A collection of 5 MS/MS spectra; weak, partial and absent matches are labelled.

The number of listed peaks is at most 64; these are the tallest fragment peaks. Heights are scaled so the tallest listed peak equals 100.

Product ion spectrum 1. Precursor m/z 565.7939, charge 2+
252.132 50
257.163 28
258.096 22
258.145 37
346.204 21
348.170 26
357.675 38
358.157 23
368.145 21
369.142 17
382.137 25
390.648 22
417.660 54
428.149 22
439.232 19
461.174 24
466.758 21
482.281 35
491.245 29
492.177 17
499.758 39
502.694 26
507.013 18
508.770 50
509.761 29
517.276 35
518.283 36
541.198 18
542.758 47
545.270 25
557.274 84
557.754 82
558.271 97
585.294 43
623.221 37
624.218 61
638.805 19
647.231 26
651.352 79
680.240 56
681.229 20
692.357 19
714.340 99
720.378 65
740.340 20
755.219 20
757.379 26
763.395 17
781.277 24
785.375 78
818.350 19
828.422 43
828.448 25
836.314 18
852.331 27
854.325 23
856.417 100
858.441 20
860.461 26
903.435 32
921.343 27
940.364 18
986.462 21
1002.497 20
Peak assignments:
y3 +AQK	346.204
y8	903.435
b5	585.294
b6 +E	714.340
b6 2+	357.675
b7 +A	785.375
b8 +A	856.417
y2-NH3	258.145
b4-NH3	439.232
a7	757.379
a8	828.422
parent-NH3 2+	557.274
VEE internal	358.157
Sequences that fit:
  ARVEEEAAQK	98%
Monoisotopic mass: 1129.5728 Da
Precursor error: +0.4 ppm

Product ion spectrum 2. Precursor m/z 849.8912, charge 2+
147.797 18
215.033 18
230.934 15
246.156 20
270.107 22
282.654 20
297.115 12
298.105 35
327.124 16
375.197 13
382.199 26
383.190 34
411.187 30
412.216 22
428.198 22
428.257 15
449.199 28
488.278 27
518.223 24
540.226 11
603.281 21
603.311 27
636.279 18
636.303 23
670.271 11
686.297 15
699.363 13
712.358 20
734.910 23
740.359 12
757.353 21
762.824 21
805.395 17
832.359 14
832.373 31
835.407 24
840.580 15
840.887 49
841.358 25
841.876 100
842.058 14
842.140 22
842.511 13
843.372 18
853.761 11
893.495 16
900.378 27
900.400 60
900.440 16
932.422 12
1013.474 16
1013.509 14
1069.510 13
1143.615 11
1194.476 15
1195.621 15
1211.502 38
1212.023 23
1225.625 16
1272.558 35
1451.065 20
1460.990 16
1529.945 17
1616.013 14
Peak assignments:
y2 +AR	246.156
y3 +E	375.197
y4 +L	488.278
y5 +D	603.311
y6 +H	740.359
y7 +C(cam)	900.400
y8 +I	1013.474
y10 2+ +EE	636.279
y12 2+ +EL	757.353
b5	686.297
b9	1211.502
b12 2+ +LEA	762.824
b2-H2O	297.115
b2-NH3	298.105
b3-NH3	411.187
b4-NH3	540.226
b9-NH3	1194.476
parent-H2O 2+	840.887
Sequences that fit:
  (cam)-QELEEIC(cam)HDLEAR	50%
  QE(cam)LEEIC(cam)HDLEAR	30%

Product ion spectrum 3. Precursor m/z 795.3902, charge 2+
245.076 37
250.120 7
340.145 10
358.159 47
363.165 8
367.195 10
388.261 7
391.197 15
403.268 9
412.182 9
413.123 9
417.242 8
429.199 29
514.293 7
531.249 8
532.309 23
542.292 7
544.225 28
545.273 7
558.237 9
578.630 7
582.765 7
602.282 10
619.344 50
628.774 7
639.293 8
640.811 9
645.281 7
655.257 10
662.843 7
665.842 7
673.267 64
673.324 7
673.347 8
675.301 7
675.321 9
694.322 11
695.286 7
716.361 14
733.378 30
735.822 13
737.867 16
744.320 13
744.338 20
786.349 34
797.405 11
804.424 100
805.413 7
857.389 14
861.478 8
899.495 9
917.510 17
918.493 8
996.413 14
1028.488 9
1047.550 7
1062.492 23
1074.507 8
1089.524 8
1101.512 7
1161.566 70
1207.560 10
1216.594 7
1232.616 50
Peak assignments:
y4	388.261
y6 +SG	532.309
y7 +S	619.344
y8 +N	733.378
y8 2+	367.195
y9 +A	804.424
y10 +I	917.510
y12 +DE	1161.566
y13 +A	1232.616
y14 2+ +L	673.347
y15 2+ +E	737.867
b2 +DE	245.076
b3 +L	358.159
b4 +A	429.199
b5 +D	544.225
b6 +E	673.267
b7 +I	786.349
b8 +A	857.389
b14 2+	694.322
y6-H2O	514.293
y8-NH3	716.361
y10-H2O	899.495
b3-H2O	340.145
b6-H2O	655.257
Sequences that fit:
  DELADEIANSSGKGAL	99%
Monoisotopic mass: 1588.7580 Da
Precursor error: +4.9 ppm

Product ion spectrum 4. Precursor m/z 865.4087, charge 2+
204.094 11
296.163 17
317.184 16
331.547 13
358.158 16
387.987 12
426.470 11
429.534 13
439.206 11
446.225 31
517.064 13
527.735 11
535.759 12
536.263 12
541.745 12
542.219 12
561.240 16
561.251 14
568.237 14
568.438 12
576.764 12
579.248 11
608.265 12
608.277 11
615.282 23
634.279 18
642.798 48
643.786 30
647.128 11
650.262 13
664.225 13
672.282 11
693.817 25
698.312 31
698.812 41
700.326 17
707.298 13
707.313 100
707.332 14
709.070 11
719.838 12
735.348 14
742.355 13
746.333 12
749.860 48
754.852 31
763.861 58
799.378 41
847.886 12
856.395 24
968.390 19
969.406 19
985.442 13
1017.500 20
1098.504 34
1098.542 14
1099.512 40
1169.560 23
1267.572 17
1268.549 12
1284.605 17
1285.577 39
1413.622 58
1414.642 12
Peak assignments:
y2 +AN	204.094
y3 +I	317.184
y4 +E	446.225
y5 +D	561.251
b7	856.395
b8 +E	985.442
b9 +L	1098.504
b10 +A	1169.560
b11 +D	1284.605
b11 2+	642.798
b12 +E	1413.622
b12 2+	707.313
b13 2+ +I	763.861
b14 2+ +A	799.378
b5-NH3	568.237
b8-NH3	968.390
b10-NH3 2+	576.764
b11-NH3	1267.572
b11-NH3 2+	634.279
b12-H2O 2+	698.312
b12-NH3 2+	698.812
b13-H2O 2+	754.852
b9 isotope	1099.512
Sequences that fit:
  QAQQERDELADEIAN	99%
Monoisotopic mass: 1728.7915 Da
Precursor error: +6.6 ppm

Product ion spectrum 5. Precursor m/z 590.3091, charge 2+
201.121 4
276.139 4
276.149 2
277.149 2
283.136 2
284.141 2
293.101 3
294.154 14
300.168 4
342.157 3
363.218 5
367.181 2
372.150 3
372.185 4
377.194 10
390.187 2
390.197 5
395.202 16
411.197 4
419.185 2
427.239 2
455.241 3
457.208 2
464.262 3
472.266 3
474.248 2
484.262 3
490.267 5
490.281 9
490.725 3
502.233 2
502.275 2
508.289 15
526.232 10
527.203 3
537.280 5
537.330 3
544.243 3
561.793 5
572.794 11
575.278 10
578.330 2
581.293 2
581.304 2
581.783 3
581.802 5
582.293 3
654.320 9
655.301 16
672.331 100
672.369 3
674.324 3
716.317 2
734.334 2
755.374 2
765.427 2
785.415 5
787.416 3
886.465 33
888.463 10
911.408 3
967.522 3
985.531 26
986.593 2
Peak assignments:
y3 +QDK	390.197
y5 +GQ	575.278
y6 +P	672.331
y7 +I	785.415
y8 +T	886.465
y9 +V	985.531
y10 2+ +H	561.793
b3 +GHV	294.154
b4 +T	395.202
b5 +I	508.289
y3-H2O	372.185
y6-H2O	654.320
y6-NH3	655.301
y9-H2O	967.522
y9-H2O 2+	484.262
b3-H2O	276.149
b4-H2O	377.194
b5-H2O	490.281
parent-H2O 2+	581.304
parent-NH3 2+	581.802
VT internal	201.121
QQD internal	372.150
PGQQ internal	411.197
Sequences that fit:
  GHVTIPGQQDK	99%
Monoisotopic mass: 1178.6044 Da
Precursor error: -0.6 ppm

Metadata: Sampled organism(s): Homo sapiens. The sample: strain: FreeStyle 293-F; material: cells; treatment: glucagon (1-29); dose: 1 µM; time: 10 min. Proteins were cut into peptides with trypsin.